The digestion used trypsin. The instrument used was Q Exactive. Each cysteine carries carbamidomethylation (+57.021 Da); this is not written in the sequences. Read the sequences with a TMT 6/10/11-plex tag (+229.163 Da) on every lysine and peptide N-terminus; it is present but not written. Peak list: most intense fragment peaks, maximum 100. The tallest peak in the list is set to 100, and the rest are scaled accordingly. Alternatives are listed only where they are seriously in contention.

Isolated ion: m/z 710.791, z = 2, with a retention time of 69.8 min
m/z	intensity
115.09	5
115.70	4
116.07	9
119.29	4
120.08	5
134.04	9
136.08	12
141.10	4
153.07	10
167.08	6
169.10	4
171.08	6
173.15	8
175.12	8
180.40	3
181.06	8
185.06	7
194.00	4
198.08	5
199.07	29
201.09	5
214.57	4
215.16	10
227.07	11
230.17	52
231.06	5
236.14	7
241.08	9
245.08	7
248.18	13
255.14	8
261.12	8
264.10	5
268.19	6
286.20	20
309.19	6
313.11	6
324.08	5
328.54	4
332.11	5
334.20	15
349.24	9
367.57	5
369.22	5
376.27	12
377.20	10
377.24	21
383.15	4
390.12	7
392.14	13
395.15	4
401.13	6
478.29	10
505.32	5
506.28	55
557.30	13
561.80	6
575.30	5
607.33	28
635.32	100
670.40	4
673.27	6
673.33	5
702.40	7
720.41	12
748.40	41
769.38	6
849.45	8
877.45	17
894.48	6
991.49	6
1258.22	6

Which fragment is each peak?
| m/z | ion |
|---|---|
| 134.04 | y(1) +D |
| 377.24 | b(1) +F |
| 506.28 | b(2) +E |
| 635.32 | b(3) +E |
| 748.40 | b(4) +L |
| 877.45 | b(5) +E |
| 991.49 | b(6) +N |
| 231.06 | y(2)-H2O |
| 332.11 | y(3)-H3PO4 |
| 349.24 | a(1) |
| 478.29 | a(2) |
| 607.33 | a(3) |
| 720.41 | a(4) |
| 849.45 | a(5) |
| 120.08 | imm. F |
| 230.17 | whole tag |

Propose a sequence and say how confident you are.
FEELENT(ph)DD 0.99

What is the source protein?
Mesoderm induction early response protein 1 (MIER1, Q8N108), residues 504 to 512.

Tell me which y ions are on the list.
y1.